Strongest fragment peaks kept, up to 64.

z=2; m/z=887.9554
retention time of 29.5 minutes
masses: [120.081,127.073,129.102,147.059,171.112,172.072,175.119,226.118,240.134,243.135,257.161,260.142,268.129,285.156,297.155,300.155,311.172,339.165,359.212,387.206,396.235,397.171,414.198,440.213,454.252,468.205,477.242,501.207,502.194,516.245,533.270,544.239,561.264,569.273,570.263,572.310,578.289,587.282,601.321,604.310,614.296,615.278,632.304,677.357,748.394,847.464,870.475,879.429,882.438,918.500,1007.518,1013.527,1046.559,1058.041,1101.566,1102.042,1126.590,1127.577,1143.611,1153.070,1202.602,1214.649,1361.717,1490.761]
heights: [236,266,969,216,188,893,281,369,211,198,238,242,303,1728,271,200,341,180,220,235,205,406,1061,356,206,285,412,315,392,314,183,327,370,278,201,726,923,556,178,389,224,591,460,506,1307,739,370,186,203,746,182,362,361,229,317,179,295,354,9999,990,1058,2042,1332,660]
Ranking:
* NGLEFAPQAVAVTGTGSR (prob. 0.99)
Molecular formula: C76H123N23O26 | Monoisotopic mass: 1773.9010 Da | Share of listed intensity explained: 73% | Cleavages seen: 13 of 17 | Protein: Glucose-6-phosphate isomerase (pgi, B2UNS2) | Residues the ladder does not order: N1-G2, G14-S17
Fragment annotation: 120.08 (imm F), 171.11 (int. GL), 172.07 (b2), 175.12 (y1), 226.12 (int. PQ), 243.14 (int. LE), 257.16 (a3), 268.13 (b3-NH3), 285.16 (b3), 297.16 (int. APQ), 300.16 (int. GLE), 397.17 (b4-NH3), 414.20 (b4), 477.24 (y5), 533.27 (a5), 544.24 (b5-NH3), 561.26 (b5), 572.31 (y12++), 578.29 (y6), 604.31 (a6), 614.30 (b6-H2O), 615.28 (b6-NH3), 632.30 (b6), 677.36 (y7), 748.39 (y8), 847.46 (y9), 918.50 (y10), 1046.56 (y11), 1126.59 (y12-NH3), 1143.61 (y12), 1214.65 (y13), 1361.72 (y14), 1490.76 (y15)

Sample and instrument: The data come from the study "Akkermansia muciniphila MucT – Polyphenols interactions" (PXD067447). The sample material stems from Akkermansia muciniphila ATCC BAA-835. Conditions of this sample: strain: MucT (ATCC BAA-835); material: cells; medium: basal medium; treatment: vehicle control; time: 21 h. Proteins were proteolysed with trypsin. The instrument in this experiment was Orbitrap Exploris 480; ions were fragmented by HCD.